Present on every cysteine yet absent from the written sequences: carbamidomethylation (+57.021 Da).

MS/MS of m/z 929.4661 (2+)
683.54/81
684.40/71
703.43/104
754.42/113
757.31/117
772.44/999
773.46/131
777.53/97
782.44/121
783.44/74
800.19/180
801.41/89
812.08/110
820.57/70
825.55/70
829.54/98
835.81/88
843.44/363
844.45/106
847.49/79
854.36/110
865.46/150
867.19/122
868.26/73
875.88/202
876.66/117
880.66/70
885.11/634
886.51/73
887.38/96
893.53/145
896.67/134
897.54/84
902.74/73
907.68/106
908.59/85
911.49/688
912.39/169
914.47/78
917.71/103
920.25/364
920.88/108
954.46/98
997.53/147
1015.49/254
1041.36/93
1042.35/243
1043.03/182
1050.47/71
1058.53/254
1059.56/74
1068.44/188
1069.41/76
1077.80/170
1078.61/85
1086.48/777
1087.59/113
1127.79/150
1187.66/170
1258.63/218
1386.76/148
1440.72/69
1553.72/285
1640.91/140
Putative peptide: TGEALQAESQAPKELSQA
Confidence in the match: confident, 99%
Formula: C77H128N22O31; Monoisotopic mass: 1856.9116 Da; Precursor error: +3.3 ppm; Explained intensity: 54%; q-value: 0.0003; Measured neutral mass: 1856.918 Da; Peptide ends: one end was not made by the enzyme; Residues the ladder does not order: T1-L5, P12-E14
Ion assignments: y7 = 772.44, b11 = 1086.48, b17(2+) = 885.11, precursor-H2O(2+) = 920.25, y8 = 843.44, b15 = 1553.72, y10 = 1058.53, b10 = 1015.49, y12 = 1258.63, b11-H2O = 1068.44, y11 = 1187.66, y13 = 1386.76, b10-H2O = 997.53, b16 = 1640.91, y7 13C = 773.46, b8-H2O = 782.44, b11 13C = 1087.59, y7-H2O = 754.42, y8 13C = 844.45, y9-NH3 = 954.46, b9 = 887.38, y10 13C = 1059.56, y8-H2O = 825.55, b14 = 1440.72

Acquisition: Recorded for this sample: run type: standard; material: synthetic tryptic peptide pool. Acquired on Orbitrap Fusion ETD with CID. Fragment masses are of low resolution, good to about 0.5 m/z. No biological sample was used; the peptides were synthesised.